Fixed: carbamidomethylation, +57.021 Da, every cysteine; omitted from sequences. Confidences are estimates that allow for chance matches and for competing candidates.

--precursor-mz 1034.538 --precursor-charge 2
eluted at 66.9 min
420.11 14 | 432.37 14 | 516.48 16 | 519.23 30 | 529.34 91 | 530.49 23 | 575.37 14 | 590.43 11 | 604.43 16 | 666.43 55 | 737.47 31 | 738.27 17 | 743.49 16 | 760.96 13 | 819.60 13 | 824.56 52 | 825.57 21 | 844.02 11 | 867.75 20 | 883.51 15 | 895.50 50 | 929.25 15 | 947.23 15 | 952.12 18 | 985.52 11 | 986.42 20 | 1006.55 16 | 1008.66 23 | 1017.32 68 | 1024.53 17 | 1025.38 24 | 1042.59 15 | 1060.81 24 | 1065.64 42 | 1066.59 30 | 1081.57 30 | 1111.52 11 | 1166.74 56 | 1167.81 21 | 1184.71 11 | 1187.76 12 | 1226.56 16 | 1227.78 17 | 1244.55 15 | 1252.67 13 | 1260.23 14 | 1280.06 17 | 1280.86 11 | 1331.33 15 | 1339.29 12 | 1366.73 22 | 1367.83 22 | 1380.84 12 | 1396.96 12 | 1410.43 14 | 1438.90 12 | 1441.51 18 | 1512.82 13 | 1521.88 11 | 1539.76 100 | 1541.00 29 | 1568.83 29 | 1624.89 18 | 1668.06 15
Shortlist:
#1 AESIVSDSLTGLASAHPGSIR | high, 99%
Formula: C87H146N26O32
Share of listed intensity explained: 52%
From protein: Dihydroxyacetone kinase (L860_00830, A0A9X5LW17)
Residues the ladder does not order: A1-I4, S6-D7, S8-L9, G18-R21
Annotated peaks: b16 (1539.76) | y5 (529.34) | y12 (1166.74) | y6 (666.43) | y8 (824.56) | y9 (895.50) | y11 (1065.64) | y7 (737.47) | y11 13C (1066.59) | y16 (1568.83) | y5 13C (530.49) | y10 (1008.66) | y14 (1366.73) | y14 13C (1367.83) | y8 13C (825.57) | y12 13C (1167.81) | y7 13C (738.27) | b13 (1244.55) | b11-H2O (1042.59) | y17 (1668.06) | y4 (432.37) | b10-H2O (985.52) | b16-H2O (1521.88)

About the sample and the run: Organism(s): Cutibacterium granulosum DSM 20700. The proteins were cleaved with trypsin. Spectra were acquired by CID fragmentation; the instrument was Orbitrap Fusion Lumos. The fragment scans are low resolution (about ±0.5 m/z).